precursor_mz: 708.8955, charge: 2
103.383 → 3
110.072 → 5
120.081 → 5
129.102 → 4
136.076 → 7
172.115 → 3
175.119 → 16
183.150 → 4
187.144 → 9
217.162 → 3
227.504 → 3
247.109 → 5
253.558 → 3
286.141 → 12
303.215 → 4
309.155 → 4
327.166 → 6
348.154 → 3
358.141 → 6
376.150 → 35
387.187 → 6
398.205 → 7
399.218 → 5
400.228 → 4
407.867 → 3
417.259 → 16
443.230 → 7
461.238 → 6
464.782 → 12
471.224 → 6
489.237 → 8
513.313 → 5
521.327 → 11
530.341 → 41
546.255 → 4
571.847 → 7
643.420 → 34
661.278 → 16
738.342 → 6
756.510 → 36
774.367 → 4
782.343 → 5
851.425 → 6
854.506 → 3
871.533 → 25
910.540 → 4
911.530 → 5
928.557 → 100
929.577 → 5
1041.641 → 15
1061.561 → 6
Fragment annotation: y1 = 175.119; y2 = 303.215; y3 = 417.259; y4 = 530.341; y5 = 643.420; y6 = 756.510; y7 = 871.533; y8 = 928.557; y8++ = 464.782; y9 = 1041.641; y9++ = 521.327; y10++ = 571.847; b3 = 376.150; b4 = 489.237; b5 = 546.255; b6 = 661.278; b7 = 774.367; y3-NH3 = 400.228; y4-NH3 = 513.313; y7-NH3 = 854.506; y8-H2O = 910.540; y8-NH3 = 911.530; b3-H2O = 358.141; b4-H2O = 471.224; a2 = 247.109; a3 = 348.154; a4 = 461.238; internal-LGD = 286.141; internal-TLGD = 387.187; immonium Y = 136.076
Possible sequences:
* [-17.0265]-QYTLGDLILNKR | 0.99
Modified residues: cyclisation to pyroglutamate on the N-terminus; Chemical formula: C64H105N17O19; Monoisotopic mass: 1415.7773 Da; Precursor error: -0.6 ppm; Explained intensity: 82%; From protein: COX3 mRNA-specific translational activator PET494 (PET494, P07390); Position in protein: 169-180; Taxon: Saccharomyces cerevisiae

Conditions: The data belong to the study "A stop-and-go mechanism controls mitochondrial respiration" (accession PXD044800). This one is from Saccharomyces cerevisiae. The study asks how assembly of respiratory complex IV and ATP synthase (complex V) is coordinated in yeast mitochondria, identifying the protein Mra1 as a brake on complex IV assembly. Mitochondria from wild-type and knockout yeast were analysed by complexome profiling (blue-native gel slices) and by differential label-free proteomics of triplicate mitochondrial preparations. Sample details: material: mitochondria. Proteins were subjected to digestion with trypsin. The instrument in this experiment was Orbitrap Exploris 480.